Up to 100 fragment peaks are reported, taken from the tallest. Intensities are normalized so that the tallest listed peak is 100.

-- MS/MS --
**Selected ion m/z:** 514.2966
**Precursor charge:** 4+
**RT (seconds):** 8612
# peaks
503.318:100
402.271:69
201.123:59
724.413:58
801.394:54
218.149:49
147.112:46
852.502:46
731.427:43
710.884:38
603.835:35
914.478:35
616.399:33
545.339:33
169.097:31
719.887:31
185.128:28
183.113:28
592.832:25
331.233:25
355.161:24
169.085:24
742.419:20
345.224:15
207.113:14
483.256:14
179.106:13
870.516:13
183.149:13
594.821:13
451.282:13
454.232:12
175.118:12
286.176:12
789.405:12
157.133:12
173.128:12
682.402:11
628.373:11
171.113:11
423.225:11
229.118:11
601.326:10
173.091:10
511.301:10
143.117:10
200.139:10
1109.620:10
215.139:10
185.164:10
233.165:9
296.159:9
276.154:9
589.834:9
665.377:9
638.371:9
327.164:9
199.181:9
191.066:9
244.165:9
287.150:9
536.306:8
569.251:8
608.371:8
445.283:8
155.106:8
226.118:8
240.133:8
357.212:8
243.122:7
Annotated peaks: 147.112: y1 +K | 218.149: y2 +A | 331.233: y3 +L | 402.271: y4 +A | 503.318: y5 +T | 616.399: y6 +L | 731.427: y7 +D | 592.832: y12 2+ | 229.118: b2 +EV | 742.419: b6 | 870.516: b7 +K | 719.887: b13 2+ | 200.139: y2-H2O | 357.212: y7-H2O 2+ | 724.413: b6-H2O | 852.502: b7-H2O | 511.301: b9-NH3 2+ | 603.835: b11-H2O 2+ | 710.884: b13-H2O 2+ | 201.123: a2 | 157.133: AL-CO internal | 169.097: PA internal | 173.091: TA internal | 185.128: AL internal | 215.139: LT internal | 226.118: PAG internal | 286.176: LTA internal | 355.161: PAGE internal | 454.232: PAGEV internal | 569.251: PAGEVD internal
Sequence: EVFRPLKPAGEVDLTALAK (99%)
Monoisotopic mass: 2053.1572 Da
Precursor error: +0.1 ppm
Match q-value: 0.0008
Precursor neutral mass: 2053.157 Da
Residues whose order the peaks leave open: E1-V2, F3-L6, P8-V12

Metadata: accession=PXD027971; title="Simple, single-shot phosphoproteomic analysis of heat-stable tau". The study covers Macaca mulatta and Rattus norvegicus. Experimental condition: material: dorsolateral prefrontal cortex; time: 19.5 years of age; age group: aged, low tau phosphorylation; extract: heat-stable fraction, total lysate (unenriched). Digestion was done with trypsin. Recorded on Q Exactive.